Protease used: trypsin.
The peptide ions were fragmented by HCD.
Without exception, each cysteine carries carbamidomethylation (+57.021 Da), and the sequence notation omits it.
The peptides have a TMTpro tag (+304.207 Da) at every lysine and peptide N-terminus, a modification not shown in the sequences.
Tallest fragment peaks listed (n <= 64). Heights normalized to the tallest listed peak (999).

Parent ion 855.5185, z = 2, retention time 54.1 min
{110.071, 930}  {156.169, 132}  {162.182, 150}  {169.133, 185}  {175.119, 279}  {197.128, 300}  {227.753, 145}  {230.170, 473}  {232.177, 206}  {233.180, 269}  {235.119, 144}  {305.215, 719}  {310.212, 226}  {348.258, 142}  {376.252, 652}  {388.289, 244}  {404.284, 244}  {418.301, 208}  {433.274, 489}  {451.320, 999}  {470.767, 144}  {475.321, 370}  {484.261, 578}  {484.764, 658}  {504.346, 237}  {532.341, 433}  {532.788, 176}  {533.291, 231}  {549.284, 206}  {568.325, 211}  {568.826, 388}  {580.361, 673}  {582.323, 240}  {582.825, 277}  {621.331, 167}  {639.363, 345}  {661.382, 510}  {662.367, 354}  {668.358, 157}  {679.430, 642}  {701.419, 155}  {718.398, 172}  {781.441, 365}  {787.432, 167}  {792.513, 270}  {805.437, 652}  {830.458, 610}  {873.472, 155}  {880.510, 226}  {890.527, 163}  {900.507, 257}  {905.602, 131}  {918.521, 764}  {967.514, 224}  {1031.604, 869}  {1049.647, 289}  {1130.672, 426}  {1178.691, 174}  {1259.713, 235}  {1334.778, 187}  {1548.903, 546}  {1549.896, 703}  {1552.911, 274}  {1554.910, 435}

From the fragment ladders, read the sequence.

A precursor at m/z 855.5185 with charge 2+ means a neutral mass of 1709.022 Da.

y series | from C-terminus | start H2O + H+ (19.018):
y1 451.320: +432.302 = K(+304.21)
y2 580.361: +129.041 = E
y3 679.430: +99.069 = V
y4 792.513: +113.083 = L/I
y5 905.602: +113.089 = L/I
y7 1049.647: +144.045 = a gap that fits G + S (order open)
y8 1178.691: +129.044 = E
y(n) 1334.778: +156.087 = a gap that fits R, or G + V (order open)
Whole peptide (MH+) minus the last y ion: 375.25 = A with the terminal +304.21

b series, N-terminal residue first, counted from a proton (1.007):
b1 376.252: +375.245 = A with the terminal +304.21
b2 433.274: +57.022 = G
b3 532.341: +99.067 = V
b4 661.382: +129.041 = E
b5 718.398: +57.016 = G
b6 805.437: +87.039 = S
b7 918.521: +113.084 = L/I
b8 1031.604: +113.083 = L/I
b9 1130.672: +99.068 = V
b10 1259.713: +129.041 = E
Beyond the last b ion, up to the whole peptide (MH+, less water): 432.31 = K(+304.21)

The matching peptide is AGVEGSLIVEK; 1709.022 Da is its calculated mass. The steps do not tell L from I, so the letters chosen there are not shown by the ladders.

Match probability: 99%
Peak identities: 451.320 y1, 1031.604 b8, 918.521 b7, 305.215 tag ion, 580.361 y2, 376.252 b1, 805.437 b6, 679.430 y3, 661.382 b4, 433.274 b2, 532.341 b3, 1130.672 b9, 1049.647 y7, 792.513 y4, 900.507 b7-H2O, 504.346 a3, 1259.713 b10, 1334.778 y10, 1178.691 y8, 718.398 b5, 787.432 b6-H2O, 890.527 a7, 348.258 a1, 905.602 y5